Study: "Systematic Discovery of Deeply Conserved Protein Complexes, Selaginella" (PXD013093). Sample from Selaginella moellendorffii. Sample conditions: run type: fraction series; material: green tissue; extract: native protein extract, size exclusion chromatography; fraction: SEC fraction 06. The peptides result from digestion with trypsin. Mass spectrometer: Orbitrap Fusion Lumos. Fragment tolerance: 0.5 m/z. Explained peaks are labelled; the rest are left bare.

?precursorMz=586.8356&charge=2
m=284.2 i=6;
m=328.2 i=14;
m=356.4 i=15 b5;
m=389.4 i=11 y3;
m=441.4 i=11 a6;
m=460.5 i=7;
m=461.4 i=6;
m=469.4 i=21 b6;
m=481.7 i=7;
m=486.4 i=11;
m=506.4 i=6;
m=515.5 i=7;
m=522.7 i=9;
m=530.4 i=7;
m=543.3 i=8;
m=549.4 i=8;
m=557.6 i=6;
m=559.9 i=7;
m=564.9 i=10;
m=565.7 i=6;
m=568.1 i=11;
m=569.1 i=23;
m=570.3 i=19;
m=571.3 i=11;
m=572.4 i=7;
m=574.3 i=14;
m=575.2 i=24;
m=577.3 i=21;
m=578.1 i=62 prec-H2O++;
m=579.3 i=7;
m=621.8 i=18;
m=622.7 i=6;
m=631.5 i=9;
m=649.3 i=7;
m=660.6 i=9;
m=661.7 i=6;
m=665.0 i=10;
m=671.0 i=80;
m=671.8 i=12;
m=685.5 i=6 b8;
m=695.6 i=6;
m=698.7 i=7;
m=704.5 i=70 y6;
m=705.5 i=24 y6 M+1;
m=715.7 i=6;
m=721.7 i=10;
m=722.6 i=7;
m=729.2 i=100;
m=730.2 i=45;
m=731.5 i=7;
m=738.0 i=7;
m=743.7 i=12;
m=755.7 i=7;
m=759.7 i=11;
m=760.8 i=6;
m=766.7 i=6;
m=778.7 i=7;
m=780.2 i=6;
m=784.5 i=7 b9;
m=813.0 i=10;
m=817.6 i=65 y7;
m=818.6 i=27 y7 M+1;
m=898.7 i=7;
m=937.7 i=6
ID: AGGGLIDTVTLR (good)
Modified residues: none
Calculated mass: 1171.6561 Da
Matched intensity: 32%
Order not shown by the fragments: A1-L5, D7-T8, T10-R12